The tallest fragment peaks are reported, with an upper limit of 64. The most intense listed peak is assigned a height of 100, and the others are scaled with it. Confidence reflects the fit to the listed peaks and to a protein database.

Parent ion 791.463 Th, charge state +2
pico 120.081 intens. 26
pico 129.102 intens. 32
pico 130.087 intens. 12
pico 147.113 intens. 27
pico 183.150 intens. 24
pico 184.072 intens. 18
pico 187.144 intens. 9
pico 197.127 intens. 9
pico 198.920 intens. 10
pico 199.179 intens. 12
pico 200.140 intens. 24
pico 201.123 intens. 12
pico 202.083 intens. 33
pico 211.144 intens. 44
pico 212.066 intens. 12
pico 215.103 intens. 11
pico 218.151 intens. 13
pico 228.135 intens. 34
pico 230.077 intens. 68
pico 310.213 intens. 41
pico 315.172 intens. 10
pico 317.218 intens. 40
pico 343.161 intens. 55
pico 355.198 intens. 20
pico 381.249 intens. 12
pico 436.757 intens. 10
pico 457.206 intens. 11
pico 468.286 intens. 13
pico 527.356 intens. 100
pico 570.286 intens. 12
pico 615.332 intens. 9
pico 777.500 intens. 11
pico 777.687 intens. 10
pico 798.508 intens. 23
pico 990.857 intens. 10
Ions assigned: 147.113 (y(1)), 218.151 (y(2)), 317.218 (y(3)), 527.356 (y(5)), 798.508 (y(8)), 230.077 (b(2)), 343.161 (b(3)), 457.206 (b(4)), 570.286 (b(5)), 129.102 (y(1)-H2O), 130.087 (y(1)-NH3), 200.140 (y(2)-H2O), 201.123 (y(2)-NH3), 212.066 (b(2)-H2O), 202.083 (a(2)), 183.150 (LP-CO internal), 211.144 (LP internal), 228.135 (LN internal), 310.213 (PIV internal), 381.249 (PIVA internal)
Leading candidate: NDLNLTLSALPIVAK (confident)
Chemical formula: C71H124N18O22 | Intensity explained: 77% | Backbone bonds with an ion: 9 of 14 | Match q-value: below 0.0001 | Species: Proteus mirabilis | Neutral mass: 1580.911 Da | Order not shown by the fragments: N1-D2, T6-L7, S8-L10, P11-I12

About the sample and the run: Species listed for the study: Candida albicans and Proteus mirabilis HI4320. Conditions of this sample: strain: HI4320; medium: KBM cell culture medium; treatment: none (unconditioned medium); time: 5 h. The proteins had been digested by trypsin. MS/MS acquired on Q Exactive HF.